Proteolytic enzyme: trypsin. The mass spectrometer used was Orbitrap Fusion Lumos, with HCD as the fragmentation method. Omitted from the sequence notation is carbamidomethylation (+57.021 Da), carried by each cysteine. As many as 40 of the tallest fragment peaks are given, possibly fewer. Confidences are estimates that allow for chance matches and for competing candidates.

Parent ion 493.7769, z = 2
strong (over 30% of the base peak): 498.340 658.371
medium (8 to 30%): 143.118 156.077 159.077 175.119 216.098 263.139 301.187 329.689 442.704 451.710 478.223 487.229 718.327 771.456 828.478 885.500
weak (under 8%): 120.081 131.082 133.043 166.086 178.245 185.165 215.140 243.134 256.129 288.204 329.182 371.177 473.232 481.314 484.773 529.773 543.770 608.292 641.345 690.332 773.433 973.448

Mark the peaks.
mz,ion
175.119,y1 +R
288.204,y2 +I
498.340,y4 +PI
658.371,y5 +C
329.689,y5^2+
771.456,y6 +I
828.478,y7 +G
885.500,y8 +G
159.077,b2 +TG
216.098,b3 +G
329.182,b4 +I
481.314,y4-17
641.345,y5-17
131.082,a2
301.187,a4
484.773,precursor-18^2+
371.177,int(ICP)
133.043,immonium C(cam)

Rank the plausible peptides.
TGGICPIIR (prob. 99%)

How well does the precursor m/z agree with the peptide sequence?
By calculation the m/z is 493.7762, which means an error of +1.4 ppm.

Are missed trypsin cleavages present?
No missed cleavages.